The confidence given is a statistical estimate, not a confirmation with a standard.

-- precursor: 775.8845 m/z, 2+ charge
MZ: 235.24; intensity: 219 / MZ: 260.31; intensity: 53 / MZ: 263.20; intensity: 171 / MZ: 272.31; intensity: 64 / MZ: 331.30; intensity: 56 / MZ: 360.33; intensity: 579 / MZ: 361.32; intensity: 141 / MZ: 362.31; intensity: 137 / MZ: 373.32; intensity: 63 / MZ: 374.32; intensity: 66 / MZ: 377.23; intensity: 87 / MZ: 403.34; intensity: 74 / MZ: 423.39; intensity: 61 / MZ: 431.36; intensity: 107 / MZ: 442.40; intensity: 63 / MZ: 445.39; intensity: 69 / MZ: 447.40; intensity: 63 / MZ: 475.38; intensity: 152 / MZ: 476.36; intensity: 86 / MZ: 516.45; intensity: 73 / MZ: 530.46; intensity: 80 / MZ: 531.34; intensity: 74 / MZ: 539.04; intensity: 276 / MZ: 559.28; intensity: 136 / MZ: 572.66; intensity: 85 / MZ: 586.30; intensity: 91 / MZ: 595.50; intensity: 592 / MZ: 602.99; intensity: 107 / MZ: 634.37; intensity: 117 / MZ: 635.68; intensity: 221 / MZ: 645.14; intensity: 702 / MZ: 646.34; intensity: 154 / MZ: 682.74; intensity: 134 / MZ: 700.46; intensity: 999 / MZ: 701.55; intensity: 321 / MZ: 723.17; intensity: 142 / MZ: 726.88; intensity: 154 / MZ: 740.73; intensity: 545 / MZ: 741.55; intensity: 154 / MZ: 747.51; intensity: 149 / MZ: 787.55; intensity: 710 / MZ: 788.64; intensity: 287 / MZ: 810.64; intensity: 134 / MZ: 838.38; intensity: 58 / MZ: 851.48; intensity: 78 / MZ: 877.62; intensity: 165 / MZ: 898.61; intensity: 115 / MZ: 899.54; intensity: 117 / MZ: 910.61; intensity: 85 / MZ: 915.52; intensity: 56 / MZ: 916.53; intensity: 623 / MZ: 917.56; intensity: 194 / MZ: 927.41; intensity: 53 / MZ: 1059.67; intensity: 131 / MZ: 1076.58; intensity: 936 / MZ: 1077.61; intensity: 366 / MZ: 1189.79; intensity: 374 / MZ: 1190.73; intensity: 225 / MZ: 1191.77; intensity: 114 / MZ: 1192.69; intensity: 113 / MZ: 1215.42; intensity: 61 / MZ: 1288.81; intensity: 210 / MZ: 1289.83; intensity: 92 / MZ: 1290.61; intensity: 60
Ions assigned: 360.33 = y2 +K(+57.02)R, 700.46 = y5 +PQD, 787.55 = y6 +S, 916.53 = y7 +E, 1076.58 = y8 +C(+57.02), 539.04 = y8++, 1189.79 = y9 +L, 595.50 = y9++, 1288.81 = y10 +V, 645.14 = y10++, 263.20 = b2 +YV, 362.31 = b3 +V, 851.48 = b7, 898.61 = y7-H2O, 899.54 = y7-NH3, 235.24 = a2, 447.40 = a4, 475.38 = y3 or b4, 586.30 = y4-NH3 or y9-H2O++, 361.32 = y2 isotope, 701.55 = y5 isotope, 788.64 = y6 isotope, 917.56 = y7 isotope, 1077.61 = y8 isotope, 1190.73 = y9 isotope, 1289.83 = y10 isotope
Leading candidate: YVVLC(+57.02)ESPQDK(+57.02)R (confidence 0.70)
Measured neutral mass: 1549.754 Da

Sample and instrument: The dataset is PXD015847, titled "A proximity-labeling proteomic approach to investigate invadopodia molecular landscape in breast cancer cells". Biological source: Homo sapiens. Conditions of this sample: strain: MDA-MB-231; material: cells; extract: avidin pulldown of biotinylated proteins. Digestion enzyme: trypsin. The experiment used LTQ Orbitrap Velos as its mass spectrometer. Fragment tolerance: 0.5 m/z.